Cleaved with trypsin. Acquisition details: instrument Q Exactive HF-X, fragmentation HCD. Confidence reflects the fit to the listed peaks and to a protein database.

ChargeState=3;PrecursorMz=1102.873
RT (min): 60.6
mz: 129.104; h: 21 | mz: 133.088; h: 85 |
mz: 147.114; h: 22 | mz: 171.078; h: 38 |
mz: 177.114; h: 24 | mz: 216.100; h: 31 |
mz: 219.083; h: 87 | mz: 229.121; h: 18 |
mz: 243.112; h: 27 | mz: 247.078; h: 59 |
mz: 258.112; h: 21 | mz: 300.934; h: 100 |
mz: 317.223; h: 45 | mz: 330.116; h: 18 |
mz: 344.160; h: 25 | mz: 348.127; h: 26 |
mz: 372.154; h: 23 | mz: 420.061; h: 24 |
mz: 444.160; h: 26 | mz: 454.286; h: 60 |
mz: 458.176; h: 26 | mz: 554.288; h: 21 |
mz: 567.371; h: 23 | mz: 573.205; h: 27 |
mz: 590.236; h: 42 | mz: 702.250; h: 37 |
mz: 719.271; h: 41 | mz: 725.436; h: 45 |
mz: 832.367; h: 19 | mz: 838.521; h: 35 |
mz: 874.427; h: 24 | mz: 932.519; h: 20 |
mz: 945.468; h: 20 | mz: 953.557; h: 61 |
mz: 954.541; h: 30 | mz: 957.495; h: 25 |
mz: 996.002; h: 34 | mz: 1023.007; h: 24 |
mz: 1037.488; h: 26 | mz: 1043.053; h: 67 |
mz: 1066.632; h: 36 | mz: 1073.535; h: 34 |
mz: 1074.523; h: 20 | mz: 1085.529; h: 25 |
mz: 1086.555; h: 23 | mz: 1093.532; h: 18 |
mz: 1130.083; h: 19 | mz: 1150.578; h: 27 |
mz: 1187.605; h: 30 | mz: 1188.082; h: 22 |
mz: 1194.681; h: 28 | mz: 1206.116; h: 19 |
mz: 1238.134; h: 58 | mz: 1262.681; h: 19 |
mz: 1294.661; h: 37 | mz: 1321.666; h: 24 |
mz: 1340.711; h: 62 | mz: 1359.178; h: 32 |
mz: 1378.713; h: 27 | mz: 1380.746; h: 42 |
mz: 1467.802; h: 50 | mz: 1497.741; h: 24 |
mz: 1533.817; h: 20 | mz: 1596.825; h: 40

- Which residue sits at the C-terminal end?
  Lysine [K].

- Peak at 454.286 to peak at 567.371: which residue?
  The spacing comes out at 113.085. That corresponds to leucine or isoleucine (L/I), residue mass 113.084.

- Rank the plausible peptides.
  DMTNQEITDLTMAM[+15.9949]VESGEQIDLSAIHGIK
Reliability: good, 85%
Alternatives: DMTNQEITDLTM[+15.9949]AMVESGEQIDLSAIHGIK (speculative, 10%)

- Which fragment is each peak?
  [(219.083, "a2"), (953.557, "y9"), (454.286, "y4"), (247.078, "b2"), (1238.134, "y23^2+"), (1467.802, "y14"), (317.223, "y3"), (725.436, "y7"), (1380.746, "y13"), (590.236, "b5"), (719.271, "b6"), (1596.825, "y15"), (1294.661, "y24^2+"), (702.250, "b6-NH3"), (1066.632, "y10"), (838.521, "y8"), (1073.535, "y20^2+"), (1359.178, "y25^2+"), (216.100, "int(TN)"), (1187.605, "y22^2+"), (1194.681, "y11"), (243.112, "int(NQ)"), (573.205, "b5-NH3"), (348.127, "b3"), (444.160, "b4-H2O"), (344.160, "int(TNQ)"), (957.495, "y18^2+"), (1023.007, "y19^2+"), (372.154, "int(NQE)"), (567.371, "y5"), (147.114, "y1"), (129.104, "y1-H2O"), (258.112, "int(QE)"), (1206.116, "y23-CH4SO^2+"), (832.367, "b7"), (1130.083, "y21^2+"), (229.121, "int(DL)"), (330.116, "b3-H2O")]

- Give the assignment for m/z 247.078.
  Ion b2 is the peak at m/z 247.078: the first 2 residues (DM), charge 1+.

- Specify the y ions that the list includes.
  y1, y3, y4, y5, y7, y8, y9, y10, y11, y13, y14, y15, y18, y19, y20, y21, y22, y23, y24 and y25.

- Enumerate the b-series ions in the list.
  b2, b3, b5, b6 and b7.

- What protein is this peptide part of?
  Pyrimidine-nucleoside phosphorylase (MX635_00300, A0AAW8R504, Carnobacterium divergens), residues 49 to 78; the same sequence is also encoded elsewhere (other genes: 1).